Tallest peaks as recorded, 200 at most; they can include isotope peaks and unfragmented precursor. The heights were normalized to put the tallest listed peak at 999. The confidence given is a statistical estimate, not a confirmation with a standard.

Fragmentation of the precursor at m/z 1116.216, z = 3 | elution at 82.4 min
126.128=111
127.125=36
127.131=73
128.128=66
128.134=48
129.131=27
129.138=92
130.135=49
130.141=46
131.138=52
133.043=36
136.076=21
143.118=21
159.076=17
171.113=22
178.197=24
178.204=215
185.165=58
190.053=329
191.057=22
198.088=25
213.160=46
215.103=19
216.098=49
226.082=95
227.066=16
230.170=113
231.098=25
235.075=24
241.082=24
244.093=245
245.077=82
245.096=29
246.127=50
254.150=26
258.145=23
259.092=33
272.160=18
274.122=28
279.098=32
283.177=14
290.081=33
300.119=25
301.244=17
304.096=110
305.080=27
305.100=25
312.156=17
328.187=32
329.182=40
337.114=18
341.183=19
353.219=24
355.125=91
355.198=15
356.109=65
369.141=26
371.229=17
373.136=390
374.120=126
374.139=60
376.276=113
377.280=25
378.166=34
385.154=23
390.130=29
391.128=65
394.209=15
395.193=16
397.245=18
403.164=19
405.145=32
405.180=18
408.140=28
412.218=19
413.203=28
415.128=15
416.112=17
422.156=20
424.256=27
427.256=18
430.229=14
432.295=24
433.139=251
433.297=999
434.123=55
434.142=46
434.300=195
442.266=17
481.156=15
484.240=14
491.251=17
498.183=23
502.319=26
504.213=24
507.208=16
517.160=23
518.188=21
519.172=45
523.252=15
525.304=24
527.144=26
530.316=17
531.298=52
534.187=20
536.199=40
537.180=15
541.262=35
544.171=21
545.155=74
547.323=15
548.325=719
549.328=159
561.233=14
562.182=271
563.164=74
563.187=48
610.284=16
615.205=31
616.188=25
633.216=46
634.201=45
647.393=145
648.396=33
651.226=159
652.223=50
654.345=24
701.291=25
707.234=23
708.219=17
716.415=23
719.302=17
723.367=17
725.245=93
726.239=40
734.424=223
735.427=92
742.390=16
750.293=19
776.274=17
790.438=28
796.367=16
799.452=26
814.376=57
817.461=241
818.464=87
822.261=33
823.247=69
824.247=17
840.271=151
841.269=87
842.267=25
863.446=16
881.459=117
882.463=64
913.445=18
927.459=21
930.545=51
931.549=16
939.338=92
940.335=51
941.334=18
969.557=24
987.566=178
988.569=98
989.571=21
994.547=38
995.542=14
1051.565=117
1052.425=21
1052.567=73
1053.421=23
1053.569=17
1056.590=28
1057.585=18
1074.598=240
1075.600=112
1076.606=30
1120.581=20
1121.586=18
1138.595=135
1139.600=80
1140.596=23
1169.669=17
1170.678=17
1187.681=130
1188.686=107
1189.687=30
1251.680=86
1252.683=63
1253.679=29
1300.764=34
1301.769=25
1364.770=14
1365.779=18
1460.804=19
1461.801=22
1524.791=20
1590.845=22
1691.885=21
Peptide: (ac)-M(ox)DEEYDVIVLGTGLTEC(cam)ILSGIM(ox)SVNGK(tmt) [fairly high]
Formula: C140[13C]4H237N32[15N]O51S3
Share of listed intensity explained: 30%
Backbone bonds with an ion: 6 of 27
Protein: Rab GDP dissociation inhibitor alpha (Gdi1, P50396)
Position in protein: 1-28
Neutral mass: 3345.626 Da
Order not shown by the fragments: Y5-N26
Peaks accounted for: 433.297 is y2; 190.053 is b1; 434.300 is y2 iso1; 374.120 is internal DEE; 376.276 is y1; 230.170 is tag ion; 126.128 is tag reporter; 129.138 is tag reporter; 545.155 is b4-18; 563.164 is b4; 127.131 is tag reporter; 823.247 is b6-18; 128.128 is tag reporter; 356.109 is internal DEE-18; 391.128 is internal TEC(cam); 434.123 is b3; 131.138 is tag reporter; 216.098 is internal GTG; 130.135 is tag reporter; 128.134 is tag reporter; 130.141 is tag reporter; 329.182 is internal LGTG; 133.043 is immonium C(cam); 127.125 is tag reporter; 378.166 is internal YDV; 328.187 is internal DVI; 390.130 is internal EYD-18; 408.140 is internal EYD; 129.131 is tag reporter; 305.080 is b2; 254.150 is internal LGT-18; 377.280 is y1 iso1; 198.088 is internal GTG-18; 241.082 is b2-64; 504.213 is internal LTEC(cam); 716.415 is y5-17; 258.145 is internal LSG; 385.154 is internal EC(cam)I-18; 191.057 is b1 iso1; 136.076 is immonium Y; 1120.581 is y9-17; 422.156 is internal EEY; 403.164 is internal EC(cam)I; 405.180 is internal SGIM(ox); 272.160 is internal LGT; 427.256 is internal DVIV; 1121.586 is y9-17 iso1; 371.229 is internal VLGT; 491.251 is internal YDVI; 416.112 is b3-18; 824.247 is b6-18 iso1; 530.316 is y3-17; 708.219 is b5-18; 507.208 is internal EYDV; 863.446 is y6-17; 537.180 is internal DEEY

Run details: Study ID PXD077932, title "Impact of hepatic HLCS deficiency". The sample under study is from Mus musculus. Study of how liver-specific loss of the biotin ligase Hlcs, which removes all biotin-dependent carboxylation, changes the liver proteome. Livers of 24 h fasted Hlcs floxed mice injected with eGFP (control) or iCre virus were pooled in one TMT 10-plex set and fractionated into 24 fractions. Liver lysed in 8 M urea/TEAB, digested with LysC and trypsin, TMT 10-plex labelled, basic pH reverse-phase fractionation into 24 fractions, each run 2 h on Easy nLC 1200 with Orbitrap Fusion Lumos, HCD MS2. Sample details: run type: fraction series; material: liver; genotype: Hlcs floxed; time: 24 h fasted; tmt mix: eGFP-injected control and iCre-injected Hlcs liver knockout; fraction: 6. Peptides were generated by digestion with trypsin. The peptide ions were fragmented by HCD; the mass spectrometer was Orbitrap Fusion Lumos.